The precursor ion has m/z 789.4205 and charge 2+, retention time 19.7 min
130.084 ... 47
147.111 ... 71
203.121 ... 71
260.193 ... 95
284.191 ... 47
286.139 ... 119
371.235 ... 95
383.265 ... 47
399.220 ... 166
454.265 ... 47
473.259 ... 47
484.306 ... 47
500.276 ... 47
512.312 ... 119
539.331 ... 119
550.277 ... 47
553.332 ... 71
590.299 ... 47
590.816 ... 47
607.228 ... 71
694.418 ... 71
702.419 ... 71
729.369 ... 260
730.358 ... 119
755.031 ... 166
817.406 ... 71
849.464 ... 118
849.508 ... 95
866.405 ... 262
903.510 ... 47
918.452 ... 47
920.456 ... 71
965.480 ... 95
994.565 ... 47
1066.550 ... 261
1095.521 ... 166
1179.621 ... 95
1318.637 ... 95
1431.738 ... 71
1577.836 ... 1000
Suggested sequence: LGDIITVHPC[+57.0215]PDIK - 0.99
Mods: carbamidomethylation on C10
Mass error: -1.2 ppm
Intensity explained: 61%
Bond coverage: 8 of 13
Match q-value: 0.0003
Order not shown by the fragments: L1-D3, P9-D12
Ion assignments:
130.084 ... 47 (y1-17)
147.111 ... 71 (y1)
203.121 ... 71 (unassigned)
260.193 ... 95 (y2)
284.191 ... 47 (unassigned)
286.139 ... 119 (b3)
371.235 ... 95 (unassigned)
383.265 ... 47 (unassigned)
399.220 ... 166 (b4)
454.265 ... 47 (y4-18)
473.259 ... 47 (unassigned)
484.306 ... 47 (unassigned)
500.276 ... 47 (unassigned)
512.312 ... 119 (b5)
539.331 ... 119 (unassigned)
550.277 ... 47 (unassigned)
553.332 ... 71 (unassigned)
590.299 ... 47 (unassigned)
590.816 ... 47 (unassigned)
607.228 ... 71 (unassigned)
694.418 ... 71 (b7-18)
702.419 ... 71 (unassigned)
729.369 ... 260 (y6)
730.358 ... 119 (unassigned)
755.031 ... 166 (unassigned)
817.406 ... 71 (unassigned)
849.464 ... 118 (unassigned)
849.508 ... 95 (unassigned)
866.405 ... 262 (y7)
903.510 ... 47 (unassigned)
918.452 ... 47 (unassigned)
920.456 ... 71 (unassigned)
965.480 ... 95 (y8)
994.565 ... 47 (unassigned)
1066.550 ... 261 (y9)
1095.521 ... 166 (unassigned)
1179.621 ... 95 (y10)
1318.637 ... 95 (b12)
1431.738 ... 71 (b13)
1577.836 ... 1000 (parent)

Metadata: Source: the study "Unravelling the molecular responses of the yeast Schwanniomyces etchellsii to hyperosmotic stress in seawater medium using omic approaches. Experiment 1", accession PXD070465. Conditions of this sample: organism: Schwanniomyces etchellsii; strain: CECT 11406; material: yeast cells. Digested with trypsin. Instrument of acquisition: TripleTOF 6600+.